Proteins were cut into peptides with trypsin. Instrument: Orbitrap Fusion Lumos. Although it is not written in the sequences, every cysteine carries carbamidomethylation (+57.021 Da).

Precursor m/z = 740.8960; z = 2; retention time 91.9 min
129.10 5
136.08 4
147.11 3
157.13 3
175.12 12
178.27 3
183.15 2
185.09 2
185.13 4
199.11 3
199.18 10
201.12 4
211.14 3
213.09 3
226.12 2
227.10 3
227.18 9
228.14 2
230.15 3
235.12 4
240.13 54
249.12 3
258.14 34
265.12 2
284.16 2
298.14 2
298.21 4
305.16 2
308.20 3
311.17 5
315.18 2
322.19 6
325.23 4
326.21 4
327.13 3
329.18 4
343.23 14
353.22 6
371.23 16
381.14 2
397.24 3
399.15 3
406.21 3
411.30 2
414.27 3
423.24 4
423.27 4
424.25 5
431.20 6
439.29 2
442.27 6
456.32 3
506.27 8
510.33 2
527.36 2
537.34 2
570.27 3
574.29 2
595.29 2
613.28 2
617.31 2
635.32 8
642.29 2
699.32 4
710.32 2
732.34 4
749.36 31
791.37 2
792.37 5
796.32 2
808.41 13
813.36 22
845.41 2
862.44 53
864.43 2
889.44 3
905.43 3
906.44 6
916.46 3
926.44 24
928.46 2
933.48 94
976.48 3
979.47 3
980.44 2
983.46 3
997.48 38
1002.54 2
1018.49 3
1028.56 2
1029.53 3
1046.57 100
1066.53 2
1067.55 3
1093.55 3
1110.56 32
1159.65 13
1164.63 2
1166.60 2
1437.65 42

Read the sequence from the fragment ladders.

Precursor m/z 740.8960 at 2+ works out to 1479.777 Da neutral mass.

Here is the y series, read from the C-terminus and starting from water plus a proton (19.018):
y1 175.12: +156.10 = R
y2 322.19: +147.07 = F
y3 423.24: +101.05 = T
y4 570.27: +147.03 = M(+15.99)
y5 699.32: +129.05 = E
y6 813.36: +114.04 = N
y7 926.44: +113.08 = L/I
y8 997.48: +71.04 = A
y9 1110.56: +113.08 = L/I
How far from the last y ion to MH+? 370.22 = a stretch that the mass alone does not identify

b series | from N-terminus | start H+ (1.007):
b(n) 258.14: +257.13 = possibly A + W, or E + K, or R + T (order not shown)
b(n) 371.23: +113.09 = L/I

Combined: [257.13]LLALNEM(+15.99)TFR. These steps give only the mass of each gap. I and L are not distinguished.

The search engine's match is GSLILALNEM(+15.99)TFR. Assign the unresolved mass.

GSL weighs 257.138, for the gap of 257.13.
Peptide mass: 1479.776 Da (calculated).

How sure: very high, 99%
Identified fragments:
ion	m/z
y1 +R	175.12
y2 +F	322.19
y3 +T	423.24
y4 +M(+15.99)	570.27
y5 +E	699.32
y6 +N	813.36
y7 +L	926.44
y8 +A	997.48
y9 +L	1110.56
b3 +GSL	258.14
b4 +I	371.23
y2-NH3	305.16
y3-NH3	406.21
y4-CH4SO	506.27
y5-CH4SO	635.32
y6-CH4SO	749.36
y7-CH4SO	862.44
y8-CH4SO	933.48
y8-H2O	979.47
y9-CH4SO	1046.57
y10-CH4SO	1159.65
b3-H2O	240.13
b4-H2O	353.22
b6-H2O	537.34
a3	230.15
a4	343.23
internal ILA	298.21
internal LILA	411.30